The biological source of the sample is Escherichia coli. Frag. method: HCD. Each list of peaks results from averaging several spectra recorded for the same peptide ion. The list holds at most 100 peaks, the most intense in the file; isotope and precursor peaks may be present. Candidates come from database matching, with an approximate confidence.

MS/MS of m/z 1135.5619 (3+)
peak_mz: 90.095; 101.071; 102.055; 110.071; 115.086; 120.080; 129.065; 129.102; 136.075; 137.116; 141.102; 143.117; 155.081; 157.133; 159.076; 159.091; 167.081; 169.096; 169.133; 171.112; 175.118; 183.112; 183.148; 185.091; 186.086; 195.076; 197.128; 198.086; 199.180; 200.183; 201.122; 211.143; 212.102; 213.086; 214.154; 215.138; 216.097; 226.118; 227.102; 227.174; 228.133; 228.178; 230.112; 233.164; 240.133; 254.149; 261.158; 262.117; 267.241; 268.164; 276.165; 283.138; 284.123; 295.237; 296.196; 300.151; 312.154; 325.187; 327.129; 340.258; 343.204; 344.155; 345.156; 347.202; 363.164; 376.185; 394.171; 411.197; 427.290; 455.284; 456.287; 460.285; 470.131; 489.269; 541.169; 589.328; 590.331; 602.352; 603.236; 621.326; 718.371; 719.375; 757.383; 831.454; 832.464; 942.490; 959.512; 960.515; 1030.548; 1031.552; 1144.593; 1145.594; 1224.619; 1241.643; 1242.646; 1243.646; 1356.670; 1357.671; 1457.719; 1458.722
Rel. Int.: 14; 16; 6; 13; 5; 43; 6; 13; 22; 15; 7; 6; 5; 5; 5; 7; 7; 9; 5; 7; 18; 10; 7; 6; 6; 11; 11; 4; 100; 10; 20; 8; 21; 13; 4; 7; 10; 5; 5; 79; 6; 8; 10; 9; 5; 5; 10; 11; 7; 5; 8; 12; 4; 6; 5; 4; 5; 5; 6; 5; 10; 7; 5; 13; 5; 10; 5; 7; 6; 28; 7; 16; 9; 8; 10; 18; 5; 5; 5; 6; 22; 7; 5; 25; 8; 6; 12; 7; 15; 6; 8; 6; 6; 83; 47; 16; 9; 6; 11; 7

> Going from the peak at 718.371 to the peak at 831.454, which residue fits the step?
The separation is 113.083, consistent with leucine or isoleucine (L/I) at residue mass 113.084.

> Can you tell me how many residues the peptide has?
It contains 29 residues.

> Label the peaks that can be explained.
175.118  y1 +R
276.165  y2 +T
347.202  y3 +A
460.285  y4 +L
589.328  y5 +E
718.371  y6 +E
831.454  y7 +L
959.512  y8 +Q
1030.548  y9 +A
1144.593  y10 +N
1241.643  y11 +P
621.326  y11++
1356.670  y12 +D
1457.719  y13 +T
227.174  b2 +LL
340.258  b3 +L
455.284  b4 +D
942.490  y8-NH3
1224.619  y11-NH3
199.180  a2
427.290  a4
185.091  int(DP-CO)
186.086  int(NA)
197.128  int(LT-H2O)
198.086  int(NT-H2O)
212.102  int(PN)
213.086  int(DP)
215.138  int(LT)
216.097  int(NT)
230.112  int(TQ)
233.164  int(LF-CO)
261.158  int(LF)
262.117  int(FN)
283.138  int(PNA)
300.151  int(DAL)
327.129  int(DPN)
344.155  int(NTQ)
345.156  int(FNT-H2O)
363.164  int(FNT)
376.185  int(DLF)
411.197  int(PNAQ)
489.269  int(LDLF)
101.071  immonium Q
102.055  immonium E
120.080  immonium F
200.183  a2 isotope
228.178  b2 isotope
456.287  b4 isotope
590.331  y5 isotope
719.375  y6 isotope
832.464  y7 isotope
960.515  y8 isotope
1031.552  y9 isotope
1145.594  y10 isotope
1242.646  y11 isotope
1243.646  y11 2nd isotope
1357.671  y12 isotope
1458.722  y13 isotope

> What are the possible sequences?
LLLDLFNTQIEMC[+114.0429]DALTDPNAQLEELATR
P(correct): 99%
Other candidates: nothing close